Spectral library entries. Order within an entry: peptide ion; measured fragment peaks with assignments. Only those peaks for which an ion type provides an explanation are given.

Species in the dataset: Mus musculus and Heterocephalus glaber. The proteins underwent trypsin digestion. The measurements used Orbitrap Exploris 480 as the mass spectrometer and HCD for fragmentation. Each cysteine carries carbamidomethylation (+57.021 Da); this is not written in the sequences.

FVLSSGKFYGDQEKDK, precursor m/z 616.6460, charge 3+
mass=120.081;height=74 immonium F
mass=129.103;height=40 y1-H2O
mass=136.076;height=21 immonium Y
mass=219.150;height=100 a2
mass=247.144;height=35 b2
mass=262.141;height=20 y2
mass=647.333;height=16 y5
mass=744.852;height=35 y13^2
mass=745.356;height=35 y13^2 isotope
mass=762.357;height=83 y6
mass=801.394;height=56 y14^2
mass=819.389;height=18 y7
mass=982.448;height=32 y8
mass=1129.517;height=34 y9
ID confidence: 99%

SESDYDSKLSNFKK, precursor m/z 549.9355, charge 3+
mass=120.081;height=11 immonium F
mass=129.103;height=80 y1-H2O
mass=130.086;height=10 y1-NH3
mass=136.076;height=39 immonium Y
mass=147.113;height=26 y1
mass=189.087;height=100 a2
mass=203.066;height=14 int(SD)
mass=216.135;height=9 int(SK)
mass=217.082;height=49 b2
mass=242.187;height=8 int(KL)
mass=251.102;height=6 int(DY-CO)
mass=275.208;height=11 y2
mass=276.172;height=9 int(FK)
mass=279.099;height=7 int(DY)
mass=366.129;height=12 int(SDY)
mass=432.773;height=8 y7^2
mass=476.283;height=15 y8^2
mass=481.154;height=10 int(SDYD)
mass=533.804;height=15 y9^2
mass=536.316;height=6 y4
mass=606.332;height=8 y5-NH3
mass=615.333;height=23 y10^2
mass=615.832;height=24 y10^2 isotope
mass=623.353;height=25 y5
mass=672.847;height=17 y11^2
mass=707.854;height=8 y12-NH3^2
mass=716.361;height=43 y12^2
mass=716.863;height=58 y12^2 isotope
mass=736.437;height=29 y6
mass=864.541;height=14 y7
mass=951.561;height=18 y8
mass=1066.589;height=12 y9
ID confidence: 99%

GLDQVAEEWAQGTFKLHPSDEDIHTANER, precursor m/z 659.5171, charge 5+
mass=110.071;height=24 immonium H
mass=120.081;height=49 immonium F
mass=143.118;height=100 a2
mass=159.092;height=39 immonium W
mass=171.112;height=41 b2
mass=173.092;height=12 int(TA)
mass=175.118;height=23 y1
mass=200.104;height=8 int(AQ)
mass=200.139;height=13 int(QV-CO)
mass=201.087;height=39 int(AE)
mass=228.134;height=10 int(QV)
mass=244.093;height=58 int(DQ)
mass=251.151;height=11 int(LH)
mass=286.141;height=19 b3
mass=330.132;height=17 int(AEE)
mass=343.161;height=15 int(DQV)
mass=355.174;height=12 y6-H2O^2
mass=364.177;height=18 y6^2
mass=411.716;height=14 y7-H2O^2
mass=414.197;height=14 b4
mass=420.721;height=28 y7^2
mass=461.877;height=11 y12^3
mass=489.242;height=17 y4
mass=516.209;height=10 int(AEEW)
mass=544.188;height=10 int(PSDED)
mass=590.289;height=60 y5
mass=683.310;height=17 y12-H2O^2
mass=689.672;height=32 y18^3
mass=692.311;height=77 y12^2
mass=727.347;height=53 y6
mass=732.354;height=29 y19^3
mass=751.839;height=9 y13-H2O^2
mass=756.032;height=47 y20^3
mass=760.842;height=16 y13^2
mass=818.062;height=13 y21^3
mass=818.391;height=29 y21^3 isotope
mass=840.442;height=12 y7
mass=861.077;height=9 y22^3
mass=904.090;height=15 y23^3
mass=927.760;height=15 y24^3
mass=955.459;height=11 y8
mass=1034.003;height=28 y18^2
mass=1084.495;height=8 y9
mass=1089.517;height=14 y19-NH3^2
mass=1133.552;height=18 y20^2
mass=1383.602;height=26 y12
ID confidence: 99%